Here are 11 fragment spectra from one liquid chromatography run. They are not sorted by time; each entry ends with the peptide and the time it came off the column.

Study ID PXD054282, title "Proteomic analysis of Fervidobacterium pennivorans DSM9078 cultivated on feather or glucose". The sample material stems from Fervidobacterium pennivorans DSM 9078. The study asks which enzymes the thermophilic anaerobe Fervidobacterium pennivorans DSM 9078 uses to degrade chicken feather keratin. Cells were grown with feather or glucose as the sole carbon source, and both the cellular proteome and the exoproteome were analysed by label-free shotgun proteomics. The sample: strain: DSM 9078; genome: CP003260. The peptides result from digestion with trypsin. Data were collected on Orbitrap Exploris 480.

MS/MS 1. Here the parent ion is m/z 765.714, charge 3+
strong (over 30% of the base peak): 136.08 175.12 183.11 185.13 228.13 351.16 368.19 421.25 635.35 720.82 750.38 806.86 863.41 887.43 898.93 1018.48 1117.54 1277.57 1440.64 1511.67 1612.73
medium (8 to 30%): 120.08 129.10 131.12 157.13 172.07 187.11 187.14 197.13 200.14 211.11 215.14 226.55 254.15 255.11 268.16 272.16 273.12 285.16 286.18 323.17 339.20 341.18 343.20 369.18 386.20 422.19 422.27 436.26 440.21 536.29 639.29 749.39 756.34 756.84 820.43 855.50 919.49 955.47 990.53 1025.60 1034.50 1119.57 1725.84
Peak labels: y1 +R 175.12, y3 +FV 421.25, y4 +D 536.29, y5 +V 635.35, y6 +D 750.38, y7 +H 887.43, y8 +M 1018.48, y9 +V 1117.54, y10 +C[Carbamidomethyl] 1277.57, y10 2+ 639.29, y11 +Y 1440.64, y11 2+ 720.82, y12 +A 1511.67, y12 2+ 756.34, y13 +T 1612.73, y13 2+ 806.86, y14 2+ +L 863.41, y15 2+ +A 898.93, y16 2+ +L 955.47, y18 2+ +GT 1034.50, b2 +LN 228.13, b3 +G 285.16, b4 +T 386.20, b2-NH3 211.11, b4-H2O 368.19, b4-NH3 369.18, a2 200.14, int(LA-CO) 157.13, int(NG) 172.07, int(LA) 185.13, int(TL-CO) 187.14, int(TL-H2O) 197.13, int(TL) 215.14, int(GTL-H2O) 254.15, int(NGT-H2O) 255.11, int(TLA-H2O) 268.16, int(GTL) 272.16, int(NGT) 273.12, int(TLA) 286.18, int(GTLA) 343.20, imm. F 120.08, imm. Y 136.08, y12 2+ iso1 756.84
Proposed peptide: LNGTLALTAYC[Carbamidomethyl]VMHDVDFVR
Probability correct: 99%
Retention time: 97.8 min

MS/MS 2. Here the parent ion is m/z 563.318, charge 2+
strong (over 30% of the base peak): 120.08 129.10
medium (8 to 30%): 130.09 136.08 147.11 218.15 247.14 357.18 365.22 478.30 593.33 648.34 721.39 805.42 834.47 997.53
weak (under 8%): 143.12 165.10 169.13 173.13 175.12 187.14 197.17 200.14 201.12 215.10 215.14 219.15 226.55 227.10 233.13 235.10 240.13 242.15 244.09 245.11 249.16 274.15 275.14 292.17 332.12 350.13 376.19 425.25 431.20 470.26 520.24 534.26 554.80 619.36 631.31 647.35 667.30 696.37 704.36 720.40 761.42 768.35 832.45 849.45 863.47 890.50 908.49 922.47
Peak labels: y1 +K 147.11, y2 +A 218.15, y3 +F 365.22, y4 +L 478.30, y5 +D 593.33, y6 +Q 721.39, y7 +L 834.47, y8 +Y 997.53, b2 +KY 292.17, b5 +LQD 648.34, b6 +L 761.42, b7 +F 908.49, y1-H2O 129.10, y1-NH3 130.09, y2-H2O 200.14, y2-NH3 201.12, y6-NH3 704.36, b2-H2O 274.15, b2-NH3 275.14, b5-NH3 631.31, p-NH3 2+ 554.80, int(LQ) 242.15, int(QD) 244.09, int(LQD) 357.18, int(DLF) 376.19, int(LQDL) 470.26, int(YLQD) 520.24, imm. F 120.08, imm. Y 136.08
Proposed peptide: KYLQDLFAK
Probability correct: 99%
Retention time: 53.0 min

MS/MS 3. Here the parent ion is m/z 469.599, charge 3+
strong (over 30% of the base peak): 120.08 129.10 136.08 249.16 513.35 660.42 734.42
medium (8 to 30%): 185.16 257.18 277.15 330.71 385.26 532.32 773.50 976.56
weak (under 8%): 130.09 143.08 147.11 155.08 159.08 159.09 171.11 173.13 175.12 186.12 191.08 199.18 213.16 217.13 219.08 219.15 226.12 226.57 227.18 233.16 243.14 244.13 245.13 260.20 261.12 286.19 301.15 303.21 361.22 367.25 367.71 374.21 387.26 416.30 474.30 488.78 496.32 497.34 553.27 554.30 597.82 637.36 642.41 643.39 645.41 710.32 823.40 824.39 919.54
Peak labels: y1 +R 175.12, y3 +VS 361.22, y4 +L 474.30, y5 +Y 637.36, y6 +P 734.42, y6 2+ 367.71, y8 +GK 919.54, y9 +G 976.56, y9 2+ 488.78, y10 2+ +M 554.30, y11 2+ +S 597.82, b2 +LV 213.16, y2-NH3 245.13, a2 185.16, int(GGK) 243.14, int(PYL) 374.21, imm. Y 136.08
Proposed peptide: LVSMGGKPYLVSR
Probability correct: 99%
Retention time: 43.8 min

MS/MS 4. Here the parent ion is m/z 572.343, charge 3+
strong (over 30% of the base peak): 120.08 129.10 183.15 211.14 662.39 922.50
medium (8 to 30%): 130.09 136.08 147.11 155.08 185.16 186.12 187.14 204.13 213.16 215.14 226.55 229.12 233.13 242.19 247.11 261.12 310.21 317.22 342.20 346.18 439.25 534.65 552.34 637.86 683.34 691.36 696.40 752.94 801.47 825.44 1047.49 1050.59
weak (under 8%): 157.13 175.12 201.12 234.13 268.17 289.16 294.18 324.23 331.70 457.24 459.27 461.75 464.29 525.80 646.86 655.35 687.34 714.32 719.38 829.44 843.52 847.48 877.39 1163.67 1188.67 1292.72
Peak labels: y1 +K 147.11, y2 +G 204.13, y3 +I 317.22, y4 +F 464.29, y6 +PT 662.39, y6 2+ 331.70, y7 +Y 825.44, y8 +P 922.50, y8 2+ 461.75, y9 +K 1050.59, y9 2+ 525.80, y10 +L 1163.67, y11 +E 1292.72, y11 2+ 646.86, y12 2+ +V 696.40, y13 2+ +L 752.94, y14 2+ +P 801.47, y14 3+ 534.65, b2 +LP 211.14, b3 +L 324.23, b5 +VE 552.34, y1-H2O 129.10, y1-NH3 130.09, y2-H2O 186.12, y11-H2O 2+ 637.86, a2 183.15, int(LV-CO) 185.16, int(VE-CO) 201.12, int(LV) 213.16, int(VE) 229.12, int(PY-CO) 233.13, int(LK) 242.19, int(PY) 261.12, int(PLV) 310.21, int(LVE) 342.20, int(PTF) 346.18, int(PLVE) 439.25, int(PYPTFI) 719.38, imm. F 120.08, imm. Y 136.08
Proposed peptide: LPLVELKPYPTFIGK
Probability correct: 99%
Retention time: 81.1 min

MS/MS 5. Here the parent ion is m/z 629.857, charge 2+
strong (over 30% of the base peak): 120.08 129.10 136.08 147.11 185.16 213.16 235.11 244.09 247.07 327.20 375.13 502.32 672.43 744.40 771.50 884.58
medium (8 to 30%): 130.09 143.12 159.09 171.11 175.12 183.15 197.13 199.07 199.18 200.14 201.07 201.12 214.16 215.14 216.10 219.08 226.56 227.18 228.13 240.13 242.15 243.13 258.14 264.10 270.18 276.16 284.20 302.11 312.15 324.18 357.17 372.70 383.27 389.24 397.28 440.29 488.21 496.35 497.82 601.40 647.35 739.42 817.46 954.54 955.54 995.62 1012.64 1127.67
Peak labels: y1 +K 147.11, y2 +E 276.16, y3 +L 389.24, y4 +L 502.32, y5 +V 601.40, y6 +A 672.43, y7 +V 771.50, y8 +I 884.58, y9 +Q 1012.64, y10 +D 1127.67, b2 +MD 247.07, b3 +Q 375.13, b4 +I 488.21, y1-H2O 129.10, y1-NH3 130.09, y2-H2O 258.14, y9-NH3 995.62, y9-H2O 2+ 497.82, a2 219.08, int(VAV) 270.18, int(IVA) 284.20, int(IVAV) 383.27, int(AVLL) 397.28
Proposed peptide: MDQIVAVLLEK
Probability correct: 99%
Retention time: 86.9 min

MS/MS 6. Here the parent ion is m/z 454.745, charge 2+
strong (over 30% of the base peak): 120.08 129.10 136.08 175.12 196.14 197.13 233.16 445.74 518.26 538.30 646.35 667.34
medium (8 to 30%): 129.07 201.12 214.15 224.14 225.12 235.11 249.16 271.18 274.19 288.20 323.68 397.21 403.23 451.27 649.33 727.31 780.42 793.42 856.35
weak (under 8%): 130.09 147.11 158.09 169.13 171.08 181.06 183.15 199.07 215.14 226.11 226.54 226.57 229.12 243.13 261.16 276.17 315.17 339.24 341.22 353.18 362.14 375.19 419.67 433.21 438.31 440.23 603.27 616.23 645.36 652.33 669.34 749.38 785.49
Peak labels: y1 +R 175.12, y2 +I 288.20, y3 +Y 451.27, y4 +S 538.30, y5 +E 667.34, y6 +I 780.42, y1-NH3 158.09, y2-NH3 271.18, y5-H2O 649.33, b2-H2O 224.14, b2-NH3 225.12, b3-H2O 353.18, a2 214.15, p-H2O 2+ 445.74, int(IE-CO) 215.14, int(IE) 243.13, imm. Y 136.08
Proposed peptide: QIESYIR
Probability correct: 99%
Retention time: 34.6 min

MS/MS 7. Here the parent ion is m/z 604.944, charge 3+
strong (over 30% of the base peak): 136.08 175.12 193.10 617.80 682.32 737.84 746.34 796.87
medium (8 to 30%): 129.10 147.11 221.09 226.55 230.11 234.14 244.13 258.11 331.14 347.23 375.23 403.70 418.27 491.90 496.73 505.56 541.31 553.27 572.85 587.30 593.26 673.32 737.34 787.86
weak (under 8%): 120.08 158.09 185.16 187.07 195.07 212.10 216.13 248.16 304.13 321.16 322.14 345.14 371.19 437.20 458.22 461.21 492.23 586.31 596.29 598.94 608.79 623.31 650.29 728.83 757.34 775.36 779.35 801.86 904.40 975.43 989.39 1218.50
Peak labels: y1 +R 175.12, y3 +LS 375.23, y5 +C[Carbamidomethyl]D 650.29, y6 2+ +R 403.70, y7 2+ +D 461.21, y8 2+ +A 496.73, y9 2+ +L 553.27, y10 2+ +E 617.80, y11 2+ +E 682.32, y12 2+ +Q 746.34, y13 2+ +T 796.87, b2 +GY 221.09, b3 +T 322.14, y1-NH3 158.09, y7-NH3 904.40, y8-NH3 975.43, y10-H2O 2+ 608.79, y11-H2O 2+ 673.32, y12-H2O 2+ 737.34, y12-NH3 2+ 737.84, y13-H2O 2+ 787.86, b3-H2O 304.13, a2 193.10, p-H2O 3+ 598.94, int(AD) 187.07, int(TQ-H2O) 212.10, int(TQ) 230.11, int(QE) 258.11, imm. Y 136.08
Proposed peptide: GYTQEELADRC[Carbamidomethyl]DLSR
Probability correct: 99%
Retention time: 35.2 min

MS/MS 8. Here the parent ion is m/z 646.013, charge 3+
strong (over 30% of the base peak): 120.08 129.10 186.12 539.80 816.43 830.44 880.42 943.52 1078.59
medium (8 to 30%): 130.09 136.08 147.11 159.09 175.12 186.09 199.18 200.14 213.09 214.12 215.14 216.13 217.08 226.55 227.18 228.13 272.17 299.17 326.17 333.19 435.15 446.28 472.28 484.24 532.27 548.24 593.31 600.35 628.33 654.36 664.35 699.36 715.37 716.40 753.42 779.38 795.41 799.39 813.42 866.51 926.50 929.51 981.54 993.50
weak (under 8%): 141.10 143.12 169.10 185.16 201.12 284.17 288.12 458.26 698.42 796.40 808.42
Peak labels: y1 +K 147.11, y2 +W 333.19, y3 +L 446.28, y4 +M[Oxidation] 593.31, y5 +A 664.35, y6 +D 779.38, y7 +T 880.42, y8 +I 993.50, b2 +SK 216.13, b3 2+ +T 159.09, b5 +TN 532.27, b7 +LA 716.40, b8 +N 830.44, b9 +L 943.52, y1-H2O 129.10, y1-NH3 130.09, y5-CH4SO 600.35, y6-CH4SO 715.37, y7-CH4SO 816.43, y8-CH4SO 929.51, b3-H2O 299.17, b6-NH3 628.33, b7-NH3 699.36, b8-NH3 813.42, b9-NH3 926.50, int(TDA) 288.12, int(TDAM[Oxidation]) 435.15
Proposed peptide: SKTTNLANLITDAM[Oxidation]LWK
Probability correct: 99%
Retention time: 86.7 min

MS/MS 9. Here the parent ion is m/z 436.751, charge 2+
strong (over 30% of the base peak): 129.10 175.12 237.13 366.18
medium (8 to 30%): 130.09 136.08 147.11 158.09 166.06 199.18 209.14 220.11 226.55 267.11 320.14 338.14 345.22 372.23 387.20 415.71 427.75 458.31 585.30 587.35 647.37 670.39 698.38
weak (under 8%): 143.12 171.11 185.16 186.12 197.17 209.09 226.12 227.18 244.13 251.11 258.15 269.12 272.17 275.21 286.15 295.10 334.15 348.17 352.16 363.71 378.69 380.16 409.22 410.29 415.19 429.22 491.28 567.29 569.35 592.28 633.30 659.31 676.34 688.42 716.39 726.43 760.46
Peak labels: y1 +R 175.12, y3 +GI 345.22, y4 +L 458.31, y5 +E 587.35, y6 2+ +R 372.23, b2 +ER 286.15, b3 +E 415.19, b5 +LG 585.30, b6 +I 698.38, y1-NH3 158.09, y5-H2O 569.35, y6-NH3 726.43, y6-NH3 2+ 363.71, b2-NH3 269.12, b5-H2O 567.29, a3 387.20, a6 670.39, p-H2O 2+ 427.75
Proposed peptide: ERELGIR
Probability correct: 99%
Retention time: 19.8 min

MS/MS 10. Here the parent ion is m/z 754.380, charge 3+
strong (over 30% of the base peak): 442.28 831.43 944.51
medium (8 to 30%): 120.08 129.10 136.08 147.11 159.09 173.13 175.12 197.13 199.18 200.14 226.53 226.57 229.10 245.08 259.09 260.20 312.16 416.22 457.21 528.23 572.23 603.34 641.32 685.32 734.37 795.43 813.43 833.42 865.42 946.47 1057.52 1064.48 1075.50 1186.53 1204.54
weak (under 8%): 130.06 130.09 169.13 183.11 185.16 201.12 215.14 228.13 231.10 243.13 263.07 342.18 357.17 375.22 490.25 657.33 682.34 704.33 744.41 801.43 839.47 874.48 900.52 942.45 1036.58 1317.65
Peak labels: y1 +K 147.11, y2 +I 260.20, y3 +D 375.22, y4 +D 490.25, y5 +L 603.34, y6 +M 734.37, y7 +P 831.43, y7 2+ 416.22, y8 +L 944.51, b2 +EE 259.09, b9 1075.50, b10 +E 1204.54, y1-H2O 129.10, y1-NH3 130.09, b6-H2O 682.34, b7-H2O 795.43, b10-H2O 1186.53, a2 231.10, int(LPM) 342.18, int(PMLD) 457.21, int(PMLDD) 572.23, int(PMLDDI) 685.32
Proposed peptide: EEIKAELM[Oxidation]DEILPMLDDIK
Probability correct: 99%
Retention time: 96.6 min

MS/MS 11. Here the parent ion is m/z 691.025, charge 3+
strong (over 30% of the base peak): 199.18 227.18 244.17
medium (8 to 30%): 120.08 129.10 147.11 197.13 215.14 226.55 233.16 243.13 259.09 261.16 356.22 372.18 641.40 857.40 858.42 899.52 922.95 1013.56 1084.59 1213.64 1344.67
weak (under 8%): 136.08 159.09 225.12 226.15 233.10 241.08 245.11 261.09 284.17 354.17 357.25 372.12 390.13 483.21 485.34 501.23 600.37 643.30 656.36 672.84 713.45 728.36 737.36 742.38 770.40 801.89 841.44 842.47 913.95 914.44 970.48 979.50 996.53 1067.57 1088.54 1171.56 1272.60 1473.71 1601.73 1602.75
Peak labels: y1 +K 147.11, y2 +P 244.17, y3 +L 357.25, y4 +K 485.34, y5 +D 600.37, y6 +L 713.45, y8 +GE 899.52, y9 +N 1013.56, y10 +A 1084.59, y11 +E 1213.64, y12 +M 1344.67, y12 2+ 672.84, y13 +E 1473.71, y13 2+ 737.36, y14 +E 1602.75, y14 2+ 801.89, y16 2+ +EL 922.95, y17 2+ +I 979.50, b2 +LI 227.18, b3 +E 356.22, b7 858.42, b16 2+ 914.44, y1-H2O 129.10, y2-H2O 226.15, y9-NH3 996.53, y10-NH3 1067.57, y13-H2O 2+ 728.36, y16-H2O 2+ 913.95, y17-H2O 2+ 970.48, a2 199.18, int(IE-CO) 215.14, int(IE-H2O) 225.12, int(EM-CO) 233.10, int(EE-H2O) 241.08, int(IE) 243.13, int(EE) 259.09, int(EM) 261.09, int(ELE-H2O) 354.17, int(EEM-H2O) 372.12, int(ELE) 372.18, int(EEM) 390.13
Proposed peptide: LIELEEMEANGELDKLPK
Probability correct: 99%
Another precursor seems to contribute: IFILDEATSNIDVETEHK [z=3] - b2 261.16, y2 284.17, y5 643.30, y7 857.40, y10 1171.56, y11 1272.60
Retention time: 76.8 min